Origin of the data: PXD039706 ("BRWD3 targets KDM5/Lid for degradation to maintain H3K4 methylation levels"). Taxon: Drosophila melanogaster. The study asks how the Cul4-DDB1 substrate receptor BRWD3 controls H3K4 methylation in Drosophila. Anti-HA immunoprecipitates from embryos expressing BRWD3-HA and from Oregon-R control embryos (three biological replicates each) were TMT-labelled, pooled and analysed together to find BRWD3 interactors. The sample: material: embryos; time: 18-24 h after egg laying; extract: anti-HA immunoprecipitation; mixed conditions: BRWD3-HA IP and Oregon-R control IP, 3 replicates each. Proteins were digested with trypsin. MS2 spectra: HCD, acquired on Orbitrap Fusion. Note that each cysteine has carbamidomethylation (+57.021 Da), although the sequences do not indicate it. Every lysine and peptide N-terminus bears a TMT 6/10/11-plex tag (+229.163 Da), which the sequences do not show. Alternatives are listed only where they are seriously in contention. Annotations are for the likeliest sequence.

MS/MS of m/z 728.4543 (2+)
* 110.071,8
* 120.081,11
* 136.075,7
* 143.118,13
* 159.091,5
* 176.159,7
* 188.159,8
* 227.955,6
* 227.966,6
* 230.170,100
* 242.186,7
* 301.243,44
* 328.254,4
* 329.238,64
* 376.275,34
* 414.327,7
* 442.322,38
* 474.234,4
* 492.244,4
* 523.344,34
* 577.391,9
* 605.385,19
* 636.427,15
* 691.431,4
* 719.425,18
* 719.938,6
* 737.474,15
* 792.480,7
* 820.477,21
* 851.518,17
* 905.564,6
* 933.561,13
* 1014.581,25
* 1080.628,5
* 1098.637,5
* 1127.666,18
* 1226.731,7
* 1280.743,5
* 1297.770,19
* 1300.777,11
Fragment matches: cleaved tag (230.170), b1 (329.238), a1 (301.243), b2 (442.322), y1 (376.275), y2 (523.344), y6 (1014.581), b5 (820.477), b3 (605.385), b4 (719.425), y7 (1127.666), y5 (851.518), y3 (636.427), y4 (737.474), b6 (933.561), imm. F (120.081), a3 (577.391), a5 (792.480), imm. Y (136.075), a2 (414.327), p-NH3²⁺ (719.938), a6 (905.564), b7 (1080.628), int IYNT (492.244), a4 (691.431)
Candidate peptides:
#1 VIYNTLFK | 99%
Molecular formula: C65[13C]8H116N12[15N]2O16 | Calculated mass: 1454.8903 Da | Error: +2.6 ppm | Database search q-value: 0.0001 | Measured neutral mass: 1454.894 Da | Residues whose order the peaks leave open: none